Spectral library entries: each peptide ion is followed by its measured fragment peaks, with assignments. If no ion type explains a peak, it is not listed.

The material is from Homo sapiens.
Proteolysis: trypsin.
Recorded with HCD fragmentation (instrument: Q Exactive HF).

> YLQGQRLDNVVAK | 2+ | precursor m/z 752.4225
129.102	999	y_1-H2O
130.087	348	y_1-NH3
136.076	523	imm(Y)
147.113	602	y_1
200.139	222	y_2-H2O
214.118	83	int(NV)
218.150	722	y_2
249.160	420	a_2
277.155	140	b_2
317.219	236	y_3
530.332	165	y_5
974.508	363	b_8
1088.546	280	b_9
1099.624	119	y_10
1159.616	285	a_10
1187.619	483	b_10
1258.691	268	a_11
1286.690	429	b_11
1329.735	183	a_12
1357.721	171	b_12
Conf.: very strong, 99%

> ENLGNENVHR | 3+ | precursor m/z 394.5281
175.119	999	y_1
216.099	111	a_2
226.082	408	b_2-H2O
244.093	275	b_2
312.178	818	y_2
376.179	170	y_6-NH3 2+
411.246	372	y_3
525.290	557	y_4
654.329	340	y_5
825.395	250	y_7
Conf.: very strong, 99%